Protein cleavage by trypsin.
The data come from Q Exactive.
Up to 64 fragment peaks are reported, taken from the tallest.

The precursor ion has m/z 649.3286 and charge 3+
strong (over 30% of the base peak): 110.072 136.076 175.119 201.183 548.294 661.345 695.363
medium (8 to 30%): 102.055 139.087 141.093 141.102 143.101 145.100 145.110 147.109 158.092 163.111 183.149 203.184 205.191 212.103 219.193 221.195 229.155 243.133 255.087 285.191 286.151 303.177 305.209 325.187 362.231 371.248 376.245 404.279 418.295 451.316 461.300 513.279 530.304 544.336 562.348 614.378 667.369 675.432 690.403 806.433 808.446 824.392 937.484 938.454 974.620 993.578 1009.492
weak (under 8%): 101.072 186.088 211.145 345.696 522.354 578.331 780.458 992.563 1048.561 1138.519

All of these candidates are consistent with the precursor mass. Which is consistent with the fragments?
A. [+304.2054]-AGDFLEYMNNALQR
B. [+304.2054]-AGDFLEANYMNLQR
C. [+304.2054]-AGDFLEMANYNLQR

The answer is B. Looking at matched b and y ions, we get 9 for A, 12 for B and 10 for C.

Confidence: 99%
Peak assignments:
175.119: y1
303.177: y2
530.304: y4
661.345: y5
938.454: y7
1009.492: y8
1138.519: y9
376.245: b1
548.294: b3
695.363: b4
808.446: b5
937.484: b6
158.092: y1-NH3
286.151: y2-NH3
513.279: y4-NH3
667.369: a4
780.458: a5
186.088: internal-AN
243.133: internal-LE
101.072: imm. Q
102.055: imm. E
136.076: imm. Y